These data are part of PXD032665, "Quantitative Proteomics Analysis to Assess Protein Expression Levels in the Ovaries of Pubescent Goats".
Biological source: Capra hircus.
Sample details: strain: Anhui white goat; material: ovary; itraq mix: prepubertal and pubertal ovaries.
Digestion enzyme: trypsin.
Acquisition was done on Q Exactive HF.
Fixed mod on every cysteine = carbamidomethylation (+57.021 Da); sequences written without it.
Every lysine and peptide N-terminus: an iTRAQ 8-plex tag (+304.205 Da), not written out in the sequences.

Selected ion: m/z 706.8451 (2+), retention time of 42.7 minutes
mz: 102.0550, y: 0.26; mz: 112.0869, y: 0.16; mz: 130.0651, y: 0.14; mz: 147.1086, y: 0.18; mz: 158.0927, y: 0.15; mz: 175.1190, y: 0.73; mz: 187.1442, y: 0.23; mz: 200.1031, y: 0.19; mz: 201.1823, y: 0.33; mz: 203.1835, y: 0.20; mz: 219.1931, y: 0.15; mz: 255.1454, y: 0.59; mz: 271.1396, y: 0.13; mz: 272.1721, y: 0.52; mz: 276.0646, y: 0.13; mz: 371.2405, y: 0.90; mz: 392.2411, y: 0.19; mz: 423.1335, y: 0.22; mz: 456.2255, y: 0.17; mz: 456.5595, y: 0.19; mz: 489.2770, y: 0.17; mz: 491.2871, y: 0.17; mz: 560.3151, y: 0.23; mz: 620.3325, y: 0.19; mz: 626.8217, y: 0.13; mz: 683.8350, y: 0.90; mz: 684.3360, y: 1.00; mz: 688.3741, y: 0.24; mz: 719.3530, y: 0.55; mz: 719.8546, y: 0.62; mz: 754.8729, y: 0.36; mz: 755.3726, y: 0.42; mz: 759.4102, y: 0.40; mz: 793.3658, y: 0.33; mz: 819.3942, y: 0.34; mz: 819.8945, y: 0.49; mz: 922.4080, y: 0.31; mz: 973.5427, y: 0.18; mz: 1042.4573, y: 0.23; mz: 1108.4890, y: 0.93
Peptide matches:
- WEFCDVPR [confident]
Modifications: only the fixed ones
Theoretical neutral mass: 1411.6861 Da
Precursor error: -7.4 ppm
Explained intensity: 34%
Cleavages seen: 5 of 7
From protein: Plasminogen (PLG, A0A452E7A0)
Taxon: Capra hircus
Neutral mass: 1411.676 Da
Annotation:
ion	m/z
immonium E	102.0550
immonium R-NH3	112.0869
y1-NH3	158.0927
y1	175.1190
y2-NH3	255.1454
y2	272.1721
y3	371.2405
FCD internal	423.1335
b1	491.2871
b2	620.3325
y6	793.3658
y7	922.4080
b5	1042.4573
Looks chimeric with: SPRPHNEEDAAELVTIAQAVNTR/4 at m/z 706.37, with y4 489.2770, y5 560.3151, y6 688.3741, y7 759.4102, y9 973.5427